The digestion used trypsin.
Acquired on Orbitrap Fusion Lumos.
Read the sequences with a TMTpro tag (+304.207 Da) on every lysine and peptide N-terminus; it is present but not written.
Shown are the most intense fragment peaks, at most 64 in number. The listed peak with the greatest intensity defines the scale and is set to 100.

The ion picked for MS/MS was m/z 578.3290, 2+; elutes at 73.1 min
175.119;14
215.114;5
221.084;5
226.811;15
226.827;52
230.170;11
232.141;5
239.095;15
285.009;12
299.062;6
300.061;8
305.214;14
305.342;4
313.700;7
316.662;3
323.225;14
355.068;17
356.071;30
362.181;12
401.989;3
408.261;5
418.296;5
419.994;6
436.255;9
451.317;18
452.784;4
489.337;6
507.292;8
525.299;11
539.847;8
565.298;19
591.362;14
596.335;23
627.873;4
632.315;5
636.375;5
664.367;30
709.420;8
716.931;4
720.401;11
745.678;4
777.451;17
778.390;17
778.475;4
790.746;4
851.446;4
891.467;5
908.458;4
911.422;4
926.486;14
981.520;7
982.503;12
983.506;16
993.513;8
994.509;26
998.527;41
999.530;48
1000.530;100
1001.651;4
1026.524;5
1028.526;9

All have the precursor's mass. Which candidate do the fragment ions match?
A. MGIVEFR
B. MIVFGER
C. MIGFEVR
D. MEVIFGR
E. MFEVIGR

D, peptide MEVIFGR. Tally of matched b and y ions: 3 for A, 3 for B, 3 for C, 8 for D and 4 for E.

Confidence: almost certain
What each peak is:
664.367 b3
565.298 b2
777.451 b4
175.119 y1
591.362 y5
305.214 whole tag
362.181 y3-NH3
720.401 y6
436.255 b1
408.261 a1
636.375 a3
215.114 y2-NH3
232.141 y2